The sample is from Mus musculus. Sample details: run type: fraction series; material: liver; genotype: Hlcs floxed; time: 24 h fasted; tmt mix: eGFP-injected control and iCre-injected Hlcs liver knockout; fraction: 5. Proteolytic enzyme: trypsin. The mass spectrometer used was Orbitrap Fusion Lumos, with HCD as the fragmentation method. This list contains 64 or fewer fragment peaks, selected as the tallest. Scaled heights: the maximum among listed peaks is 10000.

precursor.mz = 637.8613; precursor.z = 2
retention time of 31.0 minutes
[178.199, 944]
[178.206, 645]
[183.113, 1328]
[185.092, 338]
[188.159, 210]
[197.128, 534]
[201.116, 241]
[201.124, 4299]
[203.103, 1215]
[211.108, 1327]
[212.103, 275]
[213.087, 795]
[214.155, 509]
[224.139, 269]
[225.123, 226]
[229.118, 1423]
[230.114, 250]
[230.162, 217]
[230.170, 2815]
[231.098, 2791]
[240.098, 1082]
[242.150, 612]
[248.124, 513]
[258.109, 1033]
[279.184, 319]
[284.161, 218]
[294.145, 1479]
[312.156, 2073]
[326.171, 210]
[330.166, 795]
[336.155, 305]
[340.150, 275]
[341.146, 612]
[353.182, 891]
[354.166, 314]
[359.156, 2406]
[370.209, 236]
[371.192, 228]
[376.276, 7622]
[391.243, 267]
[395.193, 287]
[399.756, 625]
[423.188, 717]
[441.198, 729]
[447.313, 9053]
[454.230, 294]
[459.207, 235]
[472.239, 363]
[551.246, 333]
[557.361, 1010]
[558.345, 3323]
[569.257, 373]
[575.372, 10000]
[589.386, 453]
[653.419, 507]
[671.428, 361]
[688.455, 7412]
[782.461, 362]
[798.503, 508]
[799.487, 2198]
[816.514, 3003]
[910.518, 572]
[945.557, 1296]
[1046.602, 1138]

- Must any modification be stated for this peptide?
  Yes, as follows: a TMT 6/10/11-plex tag on K9.

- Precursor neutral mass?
  Taking the proton mass 1.00728 off the m/z and then multiplying by 2 gives 1273.708 Da.

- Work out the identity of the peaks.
  201.12: a2
203.10: internal TE-CO
211.11: b2-H2O
213.09: internal TE-H2O
214.16: internal QL-CO
229.12: b2
230.11: internal EQ-CO
230.17: intact tag
231.10: internal TE
240.10: internal EQ-H2O
242.15: internal QL
258.11: internal EQ
312.16: b3-H2O
330.17: b3
341.15: internal TEQ-H2O
353.18: internal EQL-H2O
359.16: internal TEQ
370.21: internal QLQ
371.19: internal EQL
376.28: y1
441.20: b4-H2O
447.31: y2
459.21: b4
472.24: internal TEQL
557.36: y3-H2O
558.35: y3-NH3
569.26: b5-H2O
575.37: y3
671.43: y4-NH3
688.46: y4
799.49: y5-NH3
816.51: y5
945.56: y6
1046.60: y7

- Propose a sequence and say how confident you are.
  EVTEQLQAK[TMT6plex] (firm)